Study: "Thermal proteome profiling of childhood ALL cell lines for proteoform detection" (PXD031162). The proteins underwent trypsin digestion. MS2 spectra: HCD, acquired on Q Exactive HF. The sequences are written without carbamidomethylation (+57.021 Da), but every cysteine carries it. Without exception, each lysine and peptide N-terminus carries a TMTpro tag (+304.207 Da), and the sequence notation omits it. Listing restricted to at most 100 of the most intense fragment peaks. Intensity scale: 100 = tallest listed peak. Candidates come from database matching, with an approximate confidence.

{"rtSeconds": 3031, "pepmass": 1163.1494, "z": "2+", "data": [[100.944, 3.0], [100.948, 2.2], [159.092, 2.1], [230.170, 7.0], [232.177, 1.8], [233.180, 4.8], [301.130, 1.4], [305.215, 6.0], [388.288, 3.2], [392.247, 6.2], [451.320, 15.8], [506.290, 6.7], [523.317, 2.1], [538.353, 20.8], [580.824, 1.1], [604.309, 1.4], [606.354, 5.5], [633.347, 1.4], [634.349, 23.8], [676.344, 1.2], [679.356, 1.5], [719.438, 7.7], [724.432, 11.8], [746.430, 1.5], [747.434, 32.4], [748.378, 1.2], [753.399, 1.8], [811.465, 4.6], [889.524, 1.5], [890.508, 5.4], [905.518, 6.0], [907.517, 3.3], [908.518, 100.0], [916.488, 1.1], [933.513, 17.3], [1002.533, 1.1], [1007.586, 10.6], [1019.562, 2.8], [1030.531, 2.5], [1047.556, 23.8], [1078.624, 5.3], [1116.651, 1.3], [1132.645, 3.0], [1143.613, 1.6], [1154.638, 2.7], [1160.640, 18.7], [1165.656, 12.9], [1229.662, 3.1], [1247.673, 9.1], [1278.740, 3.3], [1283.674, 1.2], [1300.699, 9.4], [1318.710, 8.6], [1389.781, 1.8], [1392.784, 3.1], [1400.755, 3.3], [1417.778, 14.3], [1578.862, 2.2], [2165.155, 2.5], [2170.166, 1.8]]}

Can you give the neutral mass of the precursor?
It is 2324.284 Da, since (m/z − 1.00728) × 2 gives that value.

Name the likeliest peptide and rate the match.
SNQLWNISAVPSWSK, probability 99%

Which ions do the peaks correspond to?
y1 +K = 451.320 | y2 +S = 538.353 | y3 +W = 724.432 | y4 +S = 811.465 | y5 +P = 908.518 | y6 +V = 1007.586 | y7 +A = 1078.624 | y8 +S = 1165.656 | y9 +I = 1278.740 | y10 +N = 1392.784 | y11 +W = 1578.862 | b1 +S = 392.247 | b2 +N = 506.290 | b3 +Q = 634.349 | b4 +L = 747.434 | b5 +W = 933.513 | b6 +N = 1047.556 | b7 +I = 1160.640 | b8 +S = 1247.673 | b9 +A = 1318.710 | b10 +V = 1417.778 | y5-H2O = 890.508 | b5-NH3 = 916.488 | b6-NH3 = 1030.531 | b7-NH3 = 1143.613 | b8-H2O = 1229.662 | b9-H2O = 1300.699 | b10-NH3 = 1400.755 | a3 = 606.354 | a4 = 719.438 | a5 = 905.518 | a6 = 1019.562 | a7 = 1132.645 | a10 = 1389.781 | precursor-NH3++ = 1154.638 | internal-WN = 301.130 | immonium W = 159.092 | tag ion = 305.215

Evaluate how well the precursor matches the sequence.
m/z calculated: 1163.1460. Resulting error: +2.9 ppm.